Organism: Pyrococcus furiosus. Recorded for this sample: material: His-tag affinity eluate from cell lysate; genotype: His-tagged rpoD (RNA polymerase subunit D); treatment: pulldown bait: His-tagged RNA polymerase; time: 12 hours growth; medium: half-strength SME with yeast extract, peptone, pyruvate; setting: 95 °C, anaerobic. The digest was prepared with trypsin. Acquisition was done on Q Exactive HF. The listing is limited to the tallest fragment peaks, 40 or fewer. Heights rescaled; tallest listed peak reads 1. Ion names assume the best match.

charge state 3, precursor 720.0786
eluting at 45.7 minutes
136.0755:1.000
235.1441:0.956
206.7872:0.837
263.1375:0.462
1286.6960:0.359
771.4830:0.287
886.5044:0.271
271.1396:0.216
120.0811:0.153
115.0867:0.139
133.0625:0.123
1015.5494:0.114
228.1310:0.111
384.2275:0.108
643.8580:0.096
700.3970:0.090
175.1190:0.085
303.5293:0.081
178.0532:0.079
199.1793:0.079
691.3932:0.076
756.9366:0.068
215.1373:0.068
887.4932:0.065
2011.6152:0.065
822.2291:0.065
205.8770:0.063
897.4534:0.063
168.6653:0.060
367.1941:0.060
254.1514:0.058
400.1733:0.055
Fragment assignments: y1+ +R 175.1190, y7+ 771.4830, y8+ +D 886.5044, y9+ +E 1015.5494, y12+ +GTI 1286.6960, y12++ 643.8580, y13++ +I 700.3970, y14++ +L 756.9366, b2+ +VY 263.1375, y13-H2O++ 691.3932, a2+ 235.1441, internal TI 215.1373, internal NGV 271.1396, immonium Y 136.0755
Candidate peptides:
  VYLNGVLIGTIEDGKALVQR (0.90)
Mods: none
Backbone bonds with an ion: 8 of 19
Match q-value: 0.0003
Protein: DNA-directed RNA polymerase subunit beta (PF1564, Q8U0M3)
Residues: 519-538
Organism: Pyrococcus furiosus
Order not fixed by the main ion series: V1-Y2, L3-V6, G9-I11, G14-Q19